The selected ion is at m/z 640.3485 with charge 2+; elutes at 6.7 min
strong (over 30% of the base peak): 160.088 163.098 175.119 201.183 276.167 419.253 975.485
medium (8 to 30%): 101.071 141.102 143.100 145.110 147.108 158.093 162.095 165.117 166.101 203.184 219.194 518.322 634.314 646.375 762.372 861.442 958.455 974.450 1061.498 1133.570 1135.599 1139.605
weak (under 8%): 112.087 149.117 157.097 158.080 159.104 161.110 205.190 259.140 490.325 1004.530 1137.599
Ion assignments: 101.07 imm(Q), 112.09 imm(R-NH3), 158.09 y1-NH3, 175.12 y1, 259.14 y2-NH3, 276.17 y2, 419.25 b1, 490.33 a2, 518.32 b2, 634.31 y5, 646.38 b3, 762.37 y6, 861.44 y7, 1004.53 b6
Hits:
1) [iTRAQ8plex]-NVQTQETR | 99%
Mods: an iTRAQ 8-plex tag on the N-terminus
Monoisotopic mass: 1278.6835 Da
Matched intensity: 37%
Cleavages seen: 5 of 7
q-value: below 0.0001
Observed mass: 1278.682 Da
Residues whose order the peaks leave open: T4-E6

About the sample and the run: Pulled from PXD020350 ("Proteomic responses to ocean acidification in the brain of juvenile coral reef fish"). Species of origin: Acanthochromis polyacanthus. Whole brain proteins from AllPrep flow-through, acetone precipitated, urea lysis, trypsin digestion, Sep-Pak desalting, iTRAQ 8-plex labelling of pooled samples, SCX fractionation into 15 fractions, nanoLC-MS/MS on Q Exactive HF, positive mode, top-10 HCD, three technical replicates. Digested with trypsin. Spectrometer: Q Exactive HF.